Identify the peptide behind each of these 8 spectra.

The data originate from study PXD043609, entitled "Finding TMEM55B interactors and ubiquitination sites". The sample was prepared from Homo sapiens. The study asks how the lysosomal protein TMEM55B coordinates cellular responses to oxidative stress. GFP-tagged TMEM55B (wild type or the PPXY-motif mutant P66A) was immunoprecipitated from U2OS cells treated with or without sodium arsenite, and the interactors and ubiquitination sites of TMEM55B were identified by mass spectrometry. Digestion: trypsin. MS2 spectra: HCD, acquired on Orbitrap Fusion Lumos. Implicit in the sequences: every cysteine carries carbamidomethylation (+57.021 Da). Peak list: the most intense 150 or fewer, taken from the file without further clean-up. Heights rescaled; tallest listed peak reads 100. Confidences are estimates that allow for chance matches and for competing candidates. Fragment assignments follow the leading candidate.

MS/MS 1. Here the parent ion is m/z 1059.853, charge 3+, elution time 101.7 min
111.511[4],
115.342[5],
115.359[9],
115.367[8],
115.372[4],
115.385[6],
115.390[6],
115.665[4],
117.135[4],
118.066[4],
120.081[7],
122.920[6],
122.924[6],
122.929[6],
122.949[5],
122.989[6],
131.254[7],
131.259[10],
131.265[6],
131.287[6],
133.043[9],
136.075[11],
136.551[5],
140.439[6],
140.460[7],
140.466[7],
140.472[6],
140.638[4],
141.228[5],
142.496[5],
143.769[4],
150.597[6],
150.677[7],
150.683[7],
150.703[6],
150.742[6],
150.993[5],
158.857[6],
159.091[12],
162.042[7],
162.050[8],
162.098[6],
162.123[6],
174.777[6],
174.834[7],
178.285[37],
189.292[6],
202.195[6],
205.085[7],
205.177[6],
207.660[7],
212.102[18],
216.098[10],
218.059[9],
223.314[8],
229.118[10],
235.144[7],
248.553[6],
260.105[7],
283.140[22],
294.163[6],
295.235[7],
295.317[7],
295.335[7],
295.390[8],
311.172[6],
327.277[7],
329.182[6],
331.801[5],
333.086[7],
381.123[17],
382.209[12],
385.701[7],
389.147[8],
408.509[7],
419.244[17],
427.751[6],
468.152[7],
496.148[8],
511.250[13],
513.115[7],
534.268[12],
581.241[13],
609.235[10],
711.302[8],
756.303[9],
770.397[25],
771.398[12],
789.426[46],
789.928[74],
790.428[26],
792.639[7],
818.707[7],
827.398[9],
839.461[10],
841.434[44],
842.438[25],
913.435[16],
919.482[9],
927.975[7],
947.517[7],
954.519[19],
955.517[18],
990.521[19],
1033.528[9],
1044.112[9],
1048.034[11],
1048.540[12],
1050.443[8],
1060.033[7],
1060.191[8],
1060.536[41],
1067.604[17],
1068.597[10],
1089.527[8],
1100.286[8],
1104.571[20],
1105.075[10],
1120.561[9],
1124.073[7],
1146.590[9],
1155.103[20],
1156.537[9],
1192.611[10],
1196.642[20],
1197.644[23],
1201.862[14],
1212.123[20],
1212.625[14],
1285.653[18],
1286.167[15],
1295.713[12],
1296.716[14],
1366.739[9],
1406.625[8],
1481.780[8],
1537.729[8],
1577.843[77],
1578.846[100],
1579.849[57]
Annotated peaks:
y3 419.244
y4 534.268
y6 770.397
y6²⁺ 385.701
y7 841.434
y8 954.519
y9 1067.604
y10 1196.642
y11 1295.713
y12 1366.739
y14 1577.843
y14²⁺ 789.426
b2 229.118
b3 389.147
b5 609.235
b6 756.303
a5 581.241
internal-PNA 283.140
internal-VPN 311.172
internal-NTL 329.182
internal-DCG 333.086
internal-CGY 381.123
internal-VPNA 382.209
internal-DCGY 496.148
internal-PNAVE 511.250
imm. F 120.081
imm. C(cam) 133.043
imm. Y 136.075
y6 13C 771.398
y14²⁺ 13C 789.928
y14²⁺ 13C2 790.428
y7 13C 842.438
y8 13C 955.517
y10 13C 1197.644
y11 13C 1296.716
y14 13C 1578.846
y14 13C2 1579.849
Candidate: LDCGYFNTLDSSQVPNAVELIAHVDIMR
Chance of being right: 0.99
Theoretical neutral mass: 3176.5271 Da
Source protein: Microtubule-actin cross-linking factor 1, isoforms 6/7 (MACF1, O94854)

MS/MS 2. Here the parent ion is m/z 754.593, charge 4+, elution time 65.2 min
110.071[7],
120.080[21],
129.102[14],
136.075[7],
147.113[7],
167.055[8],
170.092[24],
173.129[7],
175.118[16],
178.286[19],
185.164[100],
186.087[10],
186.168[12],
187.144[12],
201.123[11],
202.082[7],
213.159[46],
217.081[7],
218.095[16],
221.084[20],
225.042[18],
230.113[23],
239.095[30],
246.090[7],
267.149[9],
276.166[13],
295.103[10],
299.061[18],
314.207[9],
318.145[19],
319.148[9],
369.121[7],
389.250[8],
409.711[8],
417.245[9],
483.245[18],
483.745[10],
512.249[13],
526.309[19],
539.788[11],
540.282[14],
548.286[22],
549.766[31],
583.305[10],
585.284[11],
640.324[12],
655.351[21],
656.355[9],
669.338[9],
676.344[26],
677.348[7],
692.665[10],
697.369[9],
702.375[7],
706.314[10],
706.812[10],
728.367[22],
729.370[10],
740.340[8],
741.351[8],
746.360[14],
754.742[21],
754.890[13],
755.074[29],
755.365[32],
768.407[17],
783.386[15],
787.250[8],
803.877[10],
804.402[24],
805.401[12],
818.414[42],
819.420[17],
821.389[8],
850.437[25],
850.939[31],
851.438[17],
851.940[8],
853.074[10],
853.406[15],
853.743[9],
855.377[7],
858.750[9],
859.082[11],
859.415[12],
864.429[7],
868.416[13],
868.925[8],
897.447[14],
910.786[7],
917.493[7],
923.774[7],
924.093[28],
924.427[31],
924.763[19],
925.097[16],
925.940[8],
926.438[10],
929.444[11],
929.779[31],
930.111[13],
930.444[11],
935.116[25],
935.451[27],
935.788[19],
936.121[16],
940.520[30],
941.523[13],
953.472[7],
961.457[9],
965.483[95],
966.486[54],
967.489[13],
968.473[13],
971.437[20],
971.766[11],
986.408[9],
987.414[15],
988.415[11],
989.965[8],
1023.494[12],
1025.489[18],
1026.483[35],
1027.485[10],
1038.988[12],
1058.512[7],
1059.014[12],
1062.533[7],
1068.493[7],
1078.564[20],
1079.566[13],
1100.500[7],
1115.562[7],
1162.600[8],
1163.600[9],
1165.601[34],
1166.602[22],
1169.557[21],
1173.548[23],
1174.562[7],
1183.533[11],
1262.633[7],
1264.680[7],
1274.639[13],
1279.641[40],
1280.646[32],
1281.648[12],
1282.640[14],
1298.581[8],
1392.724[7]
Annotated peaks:
y1 175.118
y3 417.245
y4 548.286
y5 676.344
y6 804.402
y7 917.493
y10 1274.639
y14²⁺ 850.437
y18²⁺ 1058.512
y23³⁺ 924.093
b2 246.090
b6 787.250
a2 218.095
imm. H 110.071
y5 13C 677.348
y6 13C 805.401
y14²⁺ 13C 850.939
y14²⁺ 13C2 851.438
y14²⁺ 13C3 851.940
y23³⁺ 13C 924.427
y23³⁺ 13C2 924.763
y23³⁺ 13C3 925.097
y18²⁺ 13C 1059.014
Candidate: NMCDEHIASEEPAEKEDLLQQMLER
Chance of being right: 0.90
Theoretical neutral mass: 3014.3420 Da
Source protein: H(+)/Cl(-) exchange transporter 6 (CLCN6, P51797)

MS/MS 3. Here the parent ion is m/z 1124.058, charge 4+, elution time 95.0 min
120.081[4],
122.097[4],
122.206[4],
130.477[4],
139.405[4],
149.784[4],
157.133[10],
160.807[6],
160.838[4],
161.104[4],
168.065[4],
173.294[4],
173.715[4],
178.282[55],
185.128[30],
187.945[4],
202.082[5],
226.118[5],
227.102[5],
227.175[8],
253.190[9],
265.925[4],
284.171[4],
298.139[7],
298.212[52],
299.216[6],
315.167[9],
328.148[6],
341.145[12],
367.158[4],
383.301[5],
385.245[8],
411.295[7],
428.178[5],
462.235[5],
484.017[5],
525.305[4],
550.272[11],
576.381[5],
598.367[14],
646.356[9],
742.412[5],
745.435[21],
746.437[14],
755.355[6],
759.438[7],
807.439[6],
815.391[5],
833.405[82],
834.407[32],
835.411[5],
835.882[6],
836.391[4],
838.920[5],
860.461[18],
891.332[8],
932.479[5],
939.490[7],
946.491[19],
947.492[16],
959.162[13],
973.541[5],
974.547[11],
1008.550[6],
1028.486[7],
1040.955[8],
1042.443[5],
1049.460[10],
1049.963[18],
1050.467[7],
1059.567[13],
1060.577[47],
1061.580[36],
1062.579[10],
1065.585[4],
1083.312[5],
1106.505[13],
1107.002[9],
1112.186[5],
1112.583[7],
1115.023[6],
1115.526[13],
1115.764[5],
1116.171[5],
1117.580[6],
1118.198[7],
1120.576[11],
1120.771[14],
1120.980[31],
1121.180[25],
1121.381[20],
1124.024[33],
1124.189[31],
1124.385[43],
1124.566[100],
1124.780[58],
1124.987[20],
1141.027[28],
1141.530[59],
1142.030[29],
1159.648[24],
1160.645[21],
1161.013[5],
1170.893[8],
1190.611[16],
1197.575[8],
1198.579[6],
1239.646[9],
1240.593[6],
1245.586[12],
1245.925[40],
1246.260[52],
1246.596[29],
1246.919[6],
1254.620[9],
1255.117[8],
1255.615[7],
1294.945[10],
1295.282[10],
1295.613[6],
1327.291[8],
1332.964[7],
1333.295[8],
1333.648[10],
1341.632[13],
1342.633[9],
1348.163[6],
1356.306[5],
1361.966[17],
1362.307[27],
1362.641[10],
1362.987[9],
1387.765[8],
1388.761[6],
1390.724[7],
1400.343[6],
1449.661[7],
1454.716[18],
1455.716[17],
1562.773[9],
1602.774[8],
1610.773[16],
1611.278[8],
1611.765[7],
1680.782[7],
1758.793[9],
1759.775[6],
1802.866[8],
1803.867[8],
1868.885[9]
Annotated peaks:
y2 284.171
y4 550.272
y6 833.405
y7 946.491
y8 1059.567
y9 1190.611
y11 1390.724
y13 1562.773
y14²⁺ 838.920
y19²⁺ 1141.027
y20²⁺ 1197.575
y32³⁺ 1245.586
b2 185.128
b3 298.212
b4 411.295
b7 759.438
y6-H2O 815.391
b7-NH3 742.412
a2 157.133
a4 383.301
internal-PEA 298.139
internal-LSN 315.167
internal-PET 328.148
internal-AILS 385.245
internal-LSNF 462.235
imm. F 120.081
b3 13C 299.216
y6 13C 834.407
y6 13C2 835.411
y7 13C 947.492
y19²⁺ 13C 1141.530
y19²⁺ 13C2 1142.030
y32³⁺ 13C 1245.925
y32³⁺ 13C2 1246.260
y32³⁺ 13C3 1246.596
Candidate: LAILSNFPETTSPHEYSVLLPEACFNGDSLMIIPWHEHK
Chance of being right: 0.90
Theoretical neutral mass: 4492.1872 Da
Source protein: NBAS subunit of NRZ tethering complex (NBAS, A2RRP1)

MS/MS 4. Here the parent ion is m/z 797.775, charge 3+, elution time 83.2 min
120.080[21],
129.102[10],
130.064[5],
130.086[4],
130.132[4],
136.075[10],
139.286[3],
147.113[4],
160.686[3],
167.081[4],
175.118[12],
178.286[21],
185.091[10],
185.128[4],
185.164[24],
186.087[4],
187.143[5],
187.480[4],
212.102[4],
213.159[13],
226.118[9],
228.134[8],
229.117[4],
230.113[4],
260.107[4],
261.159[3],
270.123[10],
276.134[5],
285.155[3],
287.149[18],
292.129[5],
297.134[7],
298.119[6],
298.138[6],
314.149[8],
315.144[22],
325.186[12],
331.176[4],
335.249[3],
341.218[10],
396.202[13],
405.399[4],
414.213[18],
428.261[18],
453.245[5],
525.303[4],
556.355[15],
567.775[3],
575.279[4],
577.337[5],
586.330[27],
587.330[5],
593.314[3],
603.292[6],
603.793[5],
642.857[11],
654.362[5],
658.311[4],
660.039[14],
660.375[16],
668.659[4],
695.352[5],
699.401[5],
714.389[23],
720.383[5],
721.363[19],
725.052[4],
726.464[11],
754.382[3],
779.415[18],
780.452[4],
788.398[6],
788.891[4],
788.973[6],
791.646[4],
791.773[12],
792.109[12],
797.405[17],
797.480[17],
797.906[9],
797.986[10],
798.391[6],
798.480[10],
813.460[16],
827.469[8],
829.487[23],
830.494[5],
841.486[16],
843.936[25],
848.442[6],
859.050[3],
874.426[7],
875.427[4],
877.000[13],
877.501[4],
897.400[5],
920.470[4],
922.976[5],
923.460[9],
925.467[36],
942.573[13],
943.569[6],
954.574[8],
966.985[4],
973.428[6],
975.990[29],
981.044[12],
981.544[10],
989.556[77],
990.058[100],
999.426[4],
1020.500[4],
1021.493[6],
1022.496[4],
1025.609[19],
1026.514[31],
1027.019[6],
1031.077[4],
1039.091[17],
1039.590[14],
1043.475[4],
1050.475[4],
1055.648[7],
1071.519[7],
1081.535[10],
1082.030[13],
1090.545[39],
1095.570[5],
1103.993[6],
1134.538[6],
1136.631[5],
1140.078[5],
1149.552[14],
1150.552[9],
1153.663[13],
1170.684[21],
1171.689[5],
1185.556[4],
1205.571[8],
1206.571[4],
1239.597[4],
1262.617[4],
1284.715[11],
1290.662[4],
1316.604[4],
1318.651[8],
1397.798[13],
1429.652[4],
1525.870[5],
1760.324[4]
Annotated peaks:
y1 175.118
y7 829.487
y8 942.573
y9 1055.648
y10 1170.684
y12 1397.798
y12²⁺ 699.401
y13 1525.870
y14²⁺ 827.469
y15²⁺ 877.000
y17²⁺ 989.556
y17³⁺ 660.039
y18²⁺ 1039.091
b2 315.144
b3 414.213
y10-NH3 1153.663
y10-NH3²⁺ 577.337
y17-NH3²⁺ 981.044
b2-H2O 297.134
b2-NH3 298.119
b3-H2O 396.202
b6-H2O 720.383
b6-NH3 721.363
b7-H2O 848.442
b9-H2O 1090.545
b11-H2O 1318.651
a2 287.149
precursor-H2O³⁺ 791.773
internal-IGN 285.155
internal-VPQ 325.186
internal-PQVQ 453.245
y17³⁺ 13C 660.375
precursor-H2O³⁺ 13C 792.109
y7 13C 830.494
y15²⁺ 13C 877.501
y8 13C 943.569
y17-NH3²⁺ 13C 981.544
y17²⁺ 13C 990.058
y18²⁺ 13C 1039.590
y10 13C 1171.689
Candidate: QWVPQVQQNIDIIGNEILKR
Chance of being right: 0.99
Theoretical neutral mass: 2390.3070 Da
Source protein: CAP-Gly domain-containing linker protein 4 (CLIP4, Q8N3C7)

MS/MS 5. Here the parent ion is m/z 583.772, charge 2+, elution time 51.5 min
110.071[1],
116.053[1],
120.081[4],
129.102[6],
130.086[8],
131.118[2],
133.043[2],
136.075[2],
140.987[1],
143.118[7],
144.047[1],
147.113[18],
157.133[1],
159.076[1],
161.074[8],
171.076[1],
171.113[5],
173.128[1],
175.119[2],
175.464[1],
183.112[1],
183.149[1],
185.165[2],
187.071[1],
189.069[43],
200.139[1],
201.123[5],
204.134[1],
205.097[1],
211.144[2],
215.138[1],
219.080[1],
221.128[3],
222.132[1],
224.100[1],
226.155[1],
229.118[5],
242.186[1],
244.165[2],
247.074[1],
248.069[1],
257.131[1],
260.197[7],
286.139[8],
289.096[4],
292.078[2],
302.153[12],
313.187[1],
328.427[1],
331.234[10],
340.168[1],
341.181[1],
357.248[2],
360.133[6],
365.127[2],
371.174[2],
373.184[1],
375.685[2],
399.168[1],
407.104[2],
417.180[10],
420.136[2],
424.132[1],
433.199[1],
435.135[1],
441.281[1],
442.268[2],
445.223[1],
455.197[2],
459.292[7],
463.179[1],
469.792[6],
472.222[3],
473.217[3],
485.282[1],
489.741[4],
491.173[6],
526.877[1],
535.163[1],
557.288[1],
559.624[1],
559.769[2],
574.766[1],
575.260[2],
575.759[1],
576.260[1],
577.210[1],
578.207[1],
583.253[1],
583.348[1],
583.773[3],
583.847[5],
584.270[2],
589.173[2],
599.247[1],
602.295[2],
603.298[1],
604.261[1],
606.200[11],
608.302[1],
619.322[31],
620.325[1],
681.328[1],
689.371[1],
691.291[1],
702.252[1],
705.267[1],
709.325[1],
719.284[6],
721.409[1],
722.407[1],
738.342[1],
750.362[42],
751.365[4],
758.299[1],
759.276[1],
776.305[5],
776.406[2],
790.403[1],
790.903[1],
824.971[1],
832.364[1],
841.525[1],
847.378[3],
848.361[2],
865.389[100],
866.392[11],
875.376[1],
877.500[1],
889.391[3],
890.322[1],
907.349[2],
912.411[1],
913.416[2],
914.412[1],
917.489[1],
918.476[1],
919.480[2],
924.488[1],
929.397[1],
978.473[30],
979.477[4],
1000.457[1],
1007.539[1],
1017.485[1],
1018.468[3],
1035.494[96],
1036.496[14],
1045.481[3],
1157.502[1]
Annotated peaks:
y1 147.113
y2 260.197
y3 331.234
y4 459.292
y5 619.322
y6 750.362
y6²⁺ 375.685
y7 865.389
y7²⁺ 433.199
y8 978.473
y8²⁺ 489.741
y9 1035.494
b2 189.069
b3 302.153
b4 417.180
b8 907.349
y1-H2O 129.102
y1-NH3 130.086
y2-H2O 242.186
y4-H2O 441.281
y4-NH3 442.268
y5-NH3 602.295
y7-H2O 847.378
y7-NH3 848.361
y9-H2O 1017.485
y9-NH3 1018.468
b4-H2O 399.168
b8-NH3 890.322
a2 161.074
precursor-H2O²⁺ 574.766
precursor-NH3²⁺ 575.260
precursor²⁺ 583.773
internal-GL-CO 143.118
internal-GL 171.113
internal-LD-CO 201.123
internal-DM-CO 219.080
internal-LD 229.118
internal-DM 247.074
internal-GLD 286.139
internal-CQ 289.096
internal-MC 292.078
internal-QAI 313.187
internal-CQA 360.133
internal-DMC 407.104
internal-MCQ 420.136
internal-CQAI 473.217
internal-MCQA 491.173
internal-DMCQ 535.163
imm. C(cam) 133.043
precursor-NH3²⁺ 13C 575.759
precursor-NH3²⁺ 13C2 576.260
precursor²⁺ 13C 584.270
y5-NH3 13C 603.298
y5 13C 620.325
y6 13C 751.365
y7 13C 866.392
y8 13C 979.477
y9 13C 1036.496
Candidate: MGLDMCQAIK
Chance of being right: 0.99
Theoretical neutral mass: 1165.5294 Da
Source protein: Adenylate cyclase type 7 (ADCY7, P51828)

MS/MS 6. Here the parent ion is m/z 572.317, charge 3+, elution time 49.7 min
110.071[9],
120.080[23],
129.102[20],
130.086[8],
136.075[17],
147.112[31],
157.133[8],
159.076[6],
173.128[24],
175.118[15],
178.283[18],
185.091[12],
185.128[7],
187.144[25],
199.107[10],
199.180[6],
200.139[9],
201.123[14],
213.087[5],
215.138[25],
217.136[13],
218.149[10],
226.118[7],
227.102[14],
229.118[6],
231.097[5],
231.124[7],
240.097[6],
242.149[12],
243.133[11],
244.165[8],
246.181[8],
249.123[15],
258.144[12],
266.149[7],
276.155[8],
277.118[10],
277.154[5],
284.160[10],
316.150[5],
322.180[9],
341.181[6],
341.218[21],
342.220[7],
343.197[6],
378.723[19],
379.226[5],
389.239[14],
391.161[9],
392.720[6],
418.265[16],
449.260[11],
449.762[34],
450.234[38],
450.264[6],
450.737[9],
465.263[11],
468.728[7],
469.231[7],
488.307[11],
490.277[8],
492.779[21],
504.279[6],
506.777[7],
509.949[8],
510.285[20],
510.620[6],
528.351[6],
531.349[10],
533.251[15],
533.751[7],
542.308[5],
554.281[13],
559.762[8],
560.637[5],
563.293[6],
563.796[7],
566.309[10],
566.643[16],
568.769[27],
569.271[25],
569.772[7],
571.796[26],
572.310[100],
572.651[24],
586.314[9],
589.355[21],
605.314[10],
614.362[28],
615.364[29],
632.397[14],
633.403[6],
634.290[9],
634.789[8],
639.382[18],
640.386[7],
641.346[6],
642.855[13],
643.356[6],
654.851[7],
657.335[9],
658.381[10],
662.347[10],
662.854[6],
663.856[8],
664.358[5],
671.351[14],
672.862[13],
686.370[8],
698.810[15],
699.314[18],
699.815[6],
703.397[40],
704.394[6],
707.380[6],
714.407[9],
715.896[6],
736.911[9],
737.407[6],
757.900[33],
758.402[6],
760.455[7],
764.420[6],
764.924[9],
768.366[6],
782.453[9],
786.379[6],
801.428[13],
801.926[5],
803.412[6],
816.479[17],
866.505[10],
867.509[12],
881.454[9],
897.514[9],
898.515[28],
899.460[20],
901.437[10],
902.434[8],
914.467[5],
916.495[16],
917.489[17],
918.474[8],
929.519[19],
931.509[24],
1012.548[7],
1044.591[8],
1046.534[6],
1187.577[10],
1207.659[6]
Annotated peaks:
y1 147.112
y2 276.155
y3 389.239
y4 488.307
y5 589.355
y6 703.397
y7 816.479
y8 931.509
y9 1044.591
y10 1207.659
y11²⁺ 672.862
y12²⁺ 736.911
y13²⁺ 801.428
b2 243.133
b5 671.351
b6²⁺ 392.720
b7 899.460
b7²⁺ 450.234
b8 1012.548
b8²⁺ 506.777
b9²⁺ 563.796
b11²⁺ 663.856
y1-H2O 129.102
y1-NH3 130.086
y2-H2O 258.144
y6-NH3 686.370
y6-H2O²⁺ 343.197
b4-H2O 490.277
b7-H2O 881.454
b10-H2O²⁺ 605.314
b11-H2O²⁺ 654.851
a2 215.138
a5 643.356
precursor-H2O³⁺ 566.309
precursor-NH3³⁺ 566.643
internal-KHYL 542.308
imm. H 110.071
imm. Y 136.075
b7²⁺ 13C 450.737
b11²⁺ 13C 664.358
y12²⁺ 13C 737.407
y13²⁺ 13C 801.926
Candidate: LEKHYLDINTVLEK
Chance of being right: 0.99
Theoretical neutral mass: 1713.9301 Da
Source protein: E3 ubiquitin-protein ligase RNF213 (RNF213, Q63HN8)

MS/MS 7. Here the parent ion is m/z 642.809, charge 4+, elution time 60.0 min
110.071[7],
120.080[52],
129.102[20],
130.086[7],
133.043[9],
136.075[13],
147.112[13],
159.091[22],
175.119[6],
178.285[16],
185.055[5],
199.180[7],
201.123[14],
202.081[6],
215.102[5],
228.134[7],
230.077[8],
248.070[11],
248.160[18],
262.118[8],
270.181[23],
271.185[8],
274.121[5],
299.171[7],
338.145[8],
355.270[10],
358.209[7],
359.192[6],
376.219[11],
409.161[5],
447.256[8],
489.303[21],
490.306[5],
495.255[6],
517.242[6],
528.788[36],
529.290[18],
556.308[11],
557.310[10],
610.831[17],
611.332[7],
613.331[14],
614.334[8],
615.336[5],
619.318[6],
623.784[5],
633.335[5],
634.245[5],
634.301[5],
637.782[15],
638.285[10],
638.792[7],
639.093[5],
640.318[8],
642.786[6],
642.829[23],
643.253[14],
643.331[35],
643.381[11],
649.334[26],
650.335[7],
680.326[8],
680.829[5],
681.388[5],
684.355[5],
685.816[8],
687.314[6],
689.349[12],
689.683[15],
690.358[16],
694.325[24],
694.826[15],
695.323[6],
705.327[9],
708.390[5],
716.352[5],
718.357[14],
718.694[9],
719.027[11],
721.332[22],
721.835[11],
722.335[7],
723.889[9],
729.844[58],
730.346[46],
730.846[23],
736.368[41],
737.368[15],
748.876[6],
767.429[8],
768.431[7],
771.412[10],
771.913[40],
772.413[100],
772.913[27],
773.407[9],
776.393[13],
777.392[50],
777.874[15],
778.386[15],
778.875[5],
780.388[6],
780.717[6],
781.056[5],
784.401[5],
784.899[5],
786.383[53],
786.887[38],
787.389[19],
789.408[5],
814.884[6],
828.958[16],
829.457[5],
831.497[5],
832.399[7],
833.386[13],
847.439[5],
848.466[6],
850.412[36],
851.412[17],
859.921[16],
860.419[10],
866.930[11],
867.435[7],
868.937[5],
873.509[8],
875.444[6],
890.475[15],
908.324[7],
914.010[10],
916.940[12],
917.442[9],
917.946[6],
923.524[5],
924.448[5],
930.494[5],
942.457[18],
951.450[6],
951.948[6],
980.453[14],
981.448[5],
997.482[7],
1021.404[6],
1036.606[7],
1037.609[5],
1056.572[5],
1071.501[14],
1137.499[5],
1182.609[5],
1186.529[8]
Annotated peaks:
y1 147.112
y2 248.160
y3 376.219
y4 489.303
y5 649.334
y6 736.368
y7 850.412
y8 997.482
y16²⁺ 875.444
b4 517.242
b6 705.327
b11 1137.499
b12²⁺ 637.782
b13²⁺ 694.325
b14²⁺ 729.844
b15²⁺ 786.383
b16²⁺ 859.921
b17²⁺ 916.940
y1-H2O 129.102
y1-NH3 130.086
y3-H2O 358.209
y3-NH3 359.192
y6-H2O 718.357
y7-H2O 832.399
y7-NH3 833.386
y8-NH3 980.453
y16-NH3²⁺ 866.930
b6-H2O 687.314
b13-NH3²⁺ 685.816
b14-NH3²⁺ 721.332
b15-NH3²⁺ 777.874
b18-H2O²⁺ 951.450
internal-NS 202.081
internal-CS 248.070
internal-FN 262.118
internal-LC 274.121
imm. H 110.071
imm. F 120.080
imm. C(cam) 133.043
y4 13C 490.306
b12²⁺ 13C 638.285
b12²⁺ 13C2 638.792
y5 13C 650.335
b13²⁺ 13C 694.826
b13²⁺ 13C2 695.323
b14-NH3²⁺ 13C 721.835
b14-NH3²⁺ 13C2 722.335
b14²⁺ 13C 730.346
b14²⁺ 13C2 730.846
y6 13C 737.368
b15²⁺ 13C 786.887
b15²⁺ 13C2 787.389
y7 13C 851.412
b16²⁺ 13C 860.419
y16-NH3²⁺ 13C 867.435
b17²⁺ 13C 917.442
b17²⁺ 13C2 917.946
b18-H2O²⁺ 13C 951.948
y8-NH3 13C 981.448
Candidate: KDLCSTNGGFGHLAIFNSCLQTK
Chance of being right: 0.90
Theoretical neutral mass: 2567.2261 Da
Source protein: E3 ubiquitin-protein ligase listerin (LTN1, O94822)

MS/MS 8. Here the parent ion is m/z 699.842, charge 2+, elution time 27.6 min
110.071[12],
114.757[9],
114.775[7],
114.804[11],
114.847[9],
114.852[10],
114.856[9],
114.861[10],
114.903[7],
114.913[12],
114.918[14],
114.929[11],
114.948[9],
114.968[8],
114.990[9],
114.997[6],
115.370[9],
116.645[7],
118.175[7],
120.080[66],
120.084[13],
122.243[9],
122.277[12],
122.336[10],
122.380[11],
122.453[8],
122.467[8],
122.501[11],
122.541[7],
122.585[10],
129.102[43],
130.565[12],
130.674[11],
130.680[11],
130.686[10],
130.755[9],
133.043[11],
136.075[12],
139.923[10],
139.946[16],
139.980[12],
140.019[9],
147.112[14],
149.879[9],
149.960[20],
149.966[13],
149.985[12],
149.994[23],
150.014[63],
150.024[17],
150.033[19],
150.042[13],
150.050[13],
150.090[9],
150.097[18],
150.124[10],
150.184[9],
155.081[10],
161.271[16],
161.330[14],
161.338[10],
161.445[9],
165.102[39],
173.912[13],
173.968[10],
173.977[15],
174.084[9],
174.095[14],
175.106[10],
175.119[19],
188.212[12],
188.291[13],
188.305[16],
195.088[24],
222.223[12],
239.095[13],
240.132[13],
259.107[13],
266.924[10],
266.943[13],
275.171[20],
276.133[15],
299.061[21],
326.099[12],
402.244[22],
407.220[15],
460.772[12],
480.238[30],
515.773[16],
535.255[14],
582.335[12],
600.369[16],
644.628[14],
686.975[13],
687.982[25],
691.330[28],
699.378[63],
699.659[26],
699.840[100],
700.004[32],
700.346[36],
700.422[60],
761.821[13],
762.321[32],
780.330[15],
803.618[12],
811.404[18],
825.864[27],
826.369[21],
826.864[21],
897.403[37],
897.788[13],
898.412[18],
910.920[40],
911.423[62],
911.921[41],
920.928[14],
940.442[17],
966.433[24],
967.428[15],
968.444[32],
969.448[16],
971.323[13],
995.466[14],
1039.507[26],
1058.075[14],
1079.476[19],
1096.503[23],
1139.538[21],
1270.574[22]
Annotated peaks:
y1 147.112
y2 275.171
y4 535.255
y6 811.404
y7 940.442
y9 1139.538
y10 1270.574
b8 995.466
y1-H2O 129.102
precursor-NH3²⁺ 691.330
precursor²⁺ 699.840
imm. Y 136.075
precursor²⁺ 13C 700.346
Candidate: KMAQELYMEQK
Chance of being right: 0.90
Theoretical neutral mass: 1397.6683 Da
Source protein: Eukaryotic translation initiation factor 3 subunit B (EIF3B, P55884)